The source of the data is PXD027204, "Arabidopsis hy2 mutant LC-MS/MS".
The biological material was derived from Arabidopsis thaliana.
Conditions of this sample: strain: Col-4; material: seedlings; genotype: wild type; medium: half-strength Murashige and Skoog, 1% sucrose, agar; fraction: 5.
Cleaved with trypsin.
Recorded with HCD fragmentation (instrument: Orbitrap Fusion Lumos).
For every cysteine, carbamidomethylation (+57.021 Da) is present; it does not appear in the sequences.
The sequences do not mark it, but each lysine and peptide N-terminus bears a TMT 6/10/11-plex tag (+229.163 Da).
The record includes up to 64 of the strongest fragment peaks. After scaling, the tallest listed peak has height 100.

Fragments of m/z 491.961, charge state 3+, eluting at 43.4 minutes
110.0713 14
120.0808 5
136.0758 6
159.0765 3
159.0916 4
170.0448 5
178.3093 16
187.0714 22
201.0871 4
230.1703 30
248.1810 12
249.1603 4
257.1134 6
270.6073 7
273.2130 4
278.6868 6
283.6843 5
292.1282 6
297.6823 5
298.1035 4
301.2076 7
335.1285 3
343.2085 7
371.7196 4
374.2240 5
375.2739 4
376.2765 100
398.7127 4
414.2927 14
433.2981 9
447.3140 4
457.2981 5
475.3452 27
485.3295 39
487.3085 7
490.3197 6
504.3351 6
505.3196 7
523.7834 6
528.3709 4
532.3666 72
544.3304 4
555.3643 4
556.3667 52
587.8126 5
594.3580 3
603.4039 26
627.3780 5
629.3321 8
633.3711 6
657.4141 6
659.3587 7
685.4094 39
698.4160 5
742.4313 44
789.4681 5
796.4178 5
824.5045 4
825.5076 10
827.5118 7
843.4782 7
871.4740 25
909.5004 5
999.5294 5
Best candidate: ALAAEGEAGVK
Probability: 99%
Modifications: only the fixed ones; Cleavages seen: 10 of 10; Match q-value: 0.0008; Peptide ends: one end was not made by the enzyme
Fragment assignments: 159.08 [int. EG-CO]; 187.07 [int. EG]; 201.09 [int. AE]; 230.17 [tag ion]; 273.21 [a1]; 301.21 [b1]; 376.28 [y1]; 414.29 [b2]; 475.35 [y2]; 485.33 [b3]; 528.37 [a4]; 532.37 [y3]; 556.37 [b4]; 603.40 [y4]; 657.41 [a5]; 685.41 [b5]; 742.43 [b6]; 789.47 [y6]; 843.48 [a7]; 871.47 [b7]; 999.53 [b9]